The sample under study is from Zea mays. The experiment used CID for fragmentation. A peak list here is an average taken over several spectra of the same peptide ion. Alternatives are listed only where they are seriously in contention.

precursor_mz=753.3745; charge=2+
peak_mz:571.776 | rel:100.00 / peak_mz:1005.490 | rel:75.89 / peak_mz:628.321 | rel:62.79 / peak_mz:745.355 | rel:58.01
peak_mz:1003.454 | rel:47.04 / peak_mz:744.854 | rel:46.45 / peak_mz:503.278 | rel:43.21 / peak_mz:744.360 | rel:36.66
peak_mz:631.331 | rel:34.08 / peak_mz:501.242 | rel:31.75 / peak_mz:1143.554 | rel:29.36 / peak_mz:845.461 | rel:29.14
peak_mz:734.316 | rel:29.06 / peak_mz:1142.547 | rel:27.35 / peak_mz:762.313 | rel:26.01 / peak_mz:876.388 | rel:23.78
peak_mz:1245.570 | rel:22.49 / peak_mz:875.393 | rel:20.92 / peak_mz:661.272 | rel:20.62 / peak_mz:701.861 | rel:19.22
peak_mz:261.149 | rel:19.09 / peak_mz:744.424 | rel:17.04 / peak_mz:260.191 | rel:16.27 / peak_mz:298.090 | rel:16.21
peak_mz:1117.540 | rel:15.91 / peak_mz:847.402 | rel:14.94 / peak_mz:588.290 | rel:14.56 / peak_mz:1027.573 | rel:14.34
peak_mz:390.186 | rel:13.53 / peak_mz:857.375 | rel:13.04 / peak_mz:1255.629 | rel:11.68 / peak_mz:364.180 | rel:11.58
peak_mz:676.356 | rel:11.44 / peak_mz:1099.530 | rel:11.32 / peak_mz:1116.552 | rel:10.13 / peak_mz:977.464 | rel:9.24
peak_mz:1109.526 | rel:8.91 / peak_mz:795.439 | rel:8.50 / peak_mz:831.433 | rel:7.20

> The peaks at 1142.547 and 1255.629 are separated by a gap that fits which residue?
The difference is 113.082, which corresponds to leucine or isoleucine (L/I), residue mass 113.084.

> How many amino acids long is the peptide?
The peptide has 12 residues.

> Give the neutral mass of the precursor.
From (m/z − 1.00728) × 2 we get 1504.734 Da.

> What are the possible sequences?
SYLHC[Carbamidomethyl]TLQLENK, probability 99%

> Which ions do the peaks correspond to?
{"261.149": "y2", "298.090": "int(HC[Carbamidomethyl])", "364.180": "b3", "390.186": "y3", "501.242": "b4", "503.278": "y4", "571.776": "y9 2+", "628.321": "y10 2+", "631.331": "y5", "661.272": "b5", "734.316": "a6", "744.360": "precursor-H2O 2+", "744.424": "y6", "744.854": "precursor-NH3 2+", "745.355": "precursor-NH3 2+ isotope", "762.313": "b6", "845.461": "y7", "847.402": "a7", "857.375": "b7-H2O", "875.393": "b7", "1003.454": "b8", "1005.490": "y8", "1099.530": "b9-NH3", "1116.552": "b9", "1142.547": "y9", "1143.554": "y9 isotope", "1245.570": "b10", "1255.629": "y10"}

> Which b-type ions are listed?
b3, b4, b5, b6, b7, b8, b9 and b10.

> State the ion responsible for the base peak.
The signal at m/z 571.776 is annotated y9 2+: the last 9 residues (HCTLQLENK), charge 2+.

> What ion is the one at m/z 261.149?
The ion at m/z 261.149 is y2, corresponding to the last 2 residues (NK), charge 1+.

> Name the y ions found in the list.
y2, y3, y4, y5, y6, y7, y8, y9 and y10.